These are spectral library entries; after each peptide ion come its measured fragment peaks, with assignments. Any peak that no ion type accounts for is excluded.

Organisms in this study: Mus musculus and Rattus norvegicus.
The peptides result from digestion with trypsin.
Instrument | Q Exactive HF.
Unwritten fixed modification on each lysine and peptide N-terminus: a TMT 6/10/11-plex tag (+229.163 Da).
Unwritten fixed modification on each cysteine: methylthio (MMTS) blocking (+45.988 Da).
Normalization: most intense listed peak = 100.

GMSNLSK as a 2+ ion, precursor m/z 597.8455
230.17   100 "intact tag", 259.19   7 "a1"
287.19   17 "b1", 376.27   15 "y1"
390.23   6 "a2", 418.23   9 "b2"
463.30   12 "y2", 505.26   7 "b3"
576.39   5 "y3", 589.34   11 "prec-NH3(2+)"
591.31   6 "a4", 619.30   13 "b4"
690.43   3 "y4", 704.39   3 "a5"
732.39   7 "b5", 777.46   3 "y5"
819.42   3 "b6"
Confidence: firm, 99%

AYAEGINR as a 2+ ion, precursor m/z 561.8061
112.09   11 "imm(R-NH3)", 136.07   62 "imm(Y)"
158.09   20 "y1-NH3", 175.12   47 "y1"
187.07   6 "EG internal", 201.09   5 "AE internal"
207.11   11 "YA-CO internal", 230.17   100 "intact tag"
235.11   7 "YA internal", 258.11   10 "AEG internal"
272.13   24 "y2-NH3", 273.21   23 "a1"
301.21   57 "b1", 436.27   6 "a2"
459.26   40 "y4", 464.27   38 "b2"
535.31   26 "b3", 664.35   36 "b4"
721.37   54 "b5", 822.41   18 "y7"
834.45   11 "b6", 948.49   10 "b7"
Confidence: firm, 99%

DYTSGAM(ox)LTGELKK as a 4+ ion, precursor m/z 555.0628
136.07   15 "imm(Y)", 230.17   55 "intact tag"
345.19   45 "b1", 367.27   7 "y2(2+)"
376.27   31 "y1", 423.81   14 "y3(2+)"
480.26   14 "a2", 488.33   12 "y4(2+)"
508.26   22 "b2", 516.84   82 "y5(2+)"
539.06   10 "prec-CH4SO(4+)", 539.31   12 "prec-CH4SO(4+)+i"
567.37   100 "y6(2+)", 591.29   7 "b3-H2O"
609.30   20 "b3", 614.90   8 "y7-H2O(2+)"
623.91   61 "y7(2+)", 668.34   8 "a4"
678.33   8 "b4-H2O", 696.34   19 "b4"
725.36   7 "a5", 735.35   8 "b5-H2O"
753.36   70 "b5", 796.40   16 "a6"
824.39   61 "b6", 907.43   8 "b7-CH4SO"
971.43   15 "b7"
Confidence: firm, 99%

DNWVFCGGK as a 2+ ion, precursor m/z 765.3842
120.08   17 "imm(F)", 159.09   13 "imm(W)"
230.17   100 "intact tag", 345.19   44 "b1"
376.27   25 "y1", 431.24   15 "a2"
433.30   5 "y2", 459.24   46 "b2"
490.32   12 "y3", 617.32   35 "a3"
639.31   16 "y4", 645.32   30 "b3"
716.39   4 "a4", 744.38   20 "b4"
756.38   5 "prec-H2O(2+)", 756.87   5 "prec-NH3(2+)"
757.37   6 "prec-NH3(2+)+i", 786.38   32 "y5"
885.45   14 "y6", 891.45   13 "b5"
1185.57   11 "y8"
Confidence: firm, 99%

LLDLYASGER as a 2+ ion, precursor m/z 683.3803
136.07   31 "imm(Y)", 158.09   10 "y1-NH3"
175.12   28 "y1", 201.12   8 "LD-CO internal"
229.12   8 "LD internal", 230.17   100 "intact tag"
249.16   4 "LY-CO internal", 277.15   4 "LY internal"
315.26   20 "a1", 343.25   25 "b1"
456.34   9 "b2", 571.36   56 "b3"
674.37   7 "prec-H2O(2+)", 795.40   33 "y7"
847.51   11 "b5", 910.42   13 "y8"
918.55   4 "b6", 1005.58   7 "b7"
1023.50   18 "y9"
Confidence: firm, 99%

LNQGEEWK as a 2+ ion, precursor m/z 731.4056
159.09   3 "imm(W)", 230.17   100 "intact tag"
315.26   14 "a1", 343.25   20 "b1"
376.27   16 "y1", 457.29   12 "b2"
562.35   11 "y2", 585.35   5 "b3"
722.90   21 "prec-NH3(2+)", 877.46   6 "y5"
900.45   6 "b6", 1119.56   7 "y7"
Confidence: firm, 99%